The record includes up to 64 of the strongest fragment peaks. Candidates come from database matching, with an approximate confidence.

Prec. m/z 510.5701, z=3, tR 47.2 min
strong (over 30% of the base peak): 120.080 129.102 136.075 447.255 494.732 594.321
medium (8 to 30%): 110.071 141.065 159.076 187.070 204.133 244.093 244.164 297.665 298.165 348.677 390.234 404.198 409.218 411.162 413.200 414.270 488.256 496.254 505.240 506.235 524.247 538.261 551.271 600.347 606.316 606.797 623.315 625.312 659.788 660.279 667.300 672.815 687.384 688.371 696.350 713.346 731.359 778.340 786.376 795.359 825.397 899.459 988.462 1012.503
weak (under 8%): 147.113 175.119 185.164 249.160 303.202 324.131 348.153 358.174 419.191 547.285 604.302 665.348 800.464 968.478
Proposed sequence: GEK[+43.0058]FVMQEEFSR (probable, 90%)
Molecular formula: C66H100N18O22S; Theoretical neutral mass: 1528.6980 Da; Mass error: -6.2 ppm; Explained intensity: 25%; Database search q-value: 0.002; Protein: Protein disulfide-isomerase A3 (PDIA3, P30101); Species: Homo sapiens; Precursor neutral mass: 1528.688 Da
Marked peaks: {"y1": 175.119, "y3": 409.218, "y4": 538.261, "y5": 667.300, "y6": 795.359, "b2": 187.070, "b3": 358.174, "b4": 505.240, "b5": 604.302, "y6-NH3": 778.340, "a2": 159.076, "int. EK[+43.0058]FV": 547.285, "imm F": 120.080}

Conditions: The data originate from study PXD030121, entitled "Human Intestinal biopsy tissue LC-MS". The material is from Homo sapiens. The protein sample was treated with trypsin for digestion. MS instrument: Orbitrap Exploris 480 | fragmentation: HCD.